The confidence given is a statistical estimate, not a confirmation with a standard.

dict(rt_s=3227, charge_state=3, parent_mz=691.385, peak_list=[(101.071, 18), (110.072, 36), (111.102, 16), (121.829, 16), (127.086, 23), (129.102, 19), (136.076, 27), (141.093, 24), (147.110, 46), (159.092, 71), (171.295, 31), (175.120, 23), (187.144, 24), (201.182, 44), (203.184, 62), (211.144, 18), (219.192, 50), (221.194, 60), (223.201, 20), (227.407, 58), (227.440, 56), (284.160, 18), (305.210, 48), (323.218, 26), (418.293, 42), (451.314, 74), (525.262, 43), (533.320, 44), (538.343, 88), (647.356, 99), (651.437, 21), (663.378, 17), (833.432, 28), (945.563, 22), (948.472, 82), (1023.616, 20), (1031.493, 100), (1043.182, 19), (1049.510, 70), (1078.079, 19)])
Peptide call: [iTRAQ8plex]-LDNWDTLASTLSK[iTRAQ8plex], very high
Theoretical neutral mass: 2071.1411 Da; Cleavages seen: 9 of 12; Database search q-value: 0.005; Measured neutral mass: 2071.133 Da; Termini: one end was not made by the enzyme; Order taken from the database: L7-T10
Labelled peaks:
imm(W) 159.092
intact tag 305.210
b1 418.293
y1 451.314
b2 533.320
y2 538.343
b3 647.356
y3 651.437
b4 833.432
b5 948.472
y7 1023.616
b6-H2O 1031.493
b6 1049.510

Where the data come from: Origin (species): Capra hircus. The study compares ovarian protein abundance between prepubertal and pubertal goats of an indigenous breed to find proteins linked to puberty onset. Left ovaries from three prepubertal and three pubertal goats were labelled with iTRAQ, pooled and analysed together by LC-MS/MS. Experimental condition: strain: Anhui white goat; material: ovary; itraq mix: prepubertal and pubertal ovaries. Proteolysis was carried out with trypsin. The experiment used Q Exactive HF as its mass spectrometer.